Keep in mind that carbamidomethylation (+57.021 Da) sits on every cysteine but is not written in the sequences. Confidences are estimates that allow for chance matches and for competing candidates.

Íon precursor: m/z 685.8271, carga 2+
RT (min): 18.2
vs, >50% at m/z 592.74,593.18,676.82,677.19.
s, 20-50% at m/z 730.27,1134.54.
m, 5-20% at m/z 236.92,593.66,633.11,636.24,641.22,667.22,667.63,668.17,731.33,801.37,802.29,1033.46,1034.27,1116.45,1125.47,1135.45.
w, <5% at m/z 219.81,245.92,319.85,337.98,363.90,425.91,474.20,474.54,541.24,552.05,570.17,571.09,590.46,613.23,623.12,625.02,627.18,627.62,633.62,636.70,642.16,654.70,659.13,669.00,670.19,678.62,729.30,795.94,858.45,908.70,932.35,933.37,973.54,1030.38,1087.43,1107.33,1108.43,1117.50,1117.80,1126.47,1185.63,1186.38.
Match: VHTTMAPQGSDAR (prob. 99%)
Mods: none; Calculated mass: 1369.6408 Da; Share of listed intensity explained: 39%; Bonds covered: 8 of 12; Neutral mass: 1369.640 Da; Residues whose order the peaks leave open: Q8-D11, A12-R13
Labelled peaks: 236.92 [b2+] | 570.17 [b5+] | 571.09 [b5+ iso1] | 613.23 [a6+] | 633.11 [y6+] | 636.24 [y12++] | 641.22 [b6+] | 642.16 [b6+ iso1] | 676.82 [parent-H2O++] | 730.27 [y7+] | 731.33 [y7+ iso1] | 801.37 [y8+] | 802.29 [y8+ iso1] | 932.35 [y9+] | 933.37 [y9+ iso1] | 1033.46 [y10+] | 1034.27 [y10+ iso1] | 1116.45 [y11-H2O+] | 1125.47 [b11+] | 1126.47 [b11+ iso1] | 1134.54 [y11+] | 1135.45 [y11+ iso1]

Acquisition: This sample is of Rhizobium cf. leguminosarum origin. Experimental condition: material: whole cell lysate; treatment: sulfoquinovose. Digested with trypsin. The mass spectrometer used was LTQ Orbitrap Elite, with CID as the fragmentation method. Fragments were measured at unit resolution, so match them within 0.5 m/z.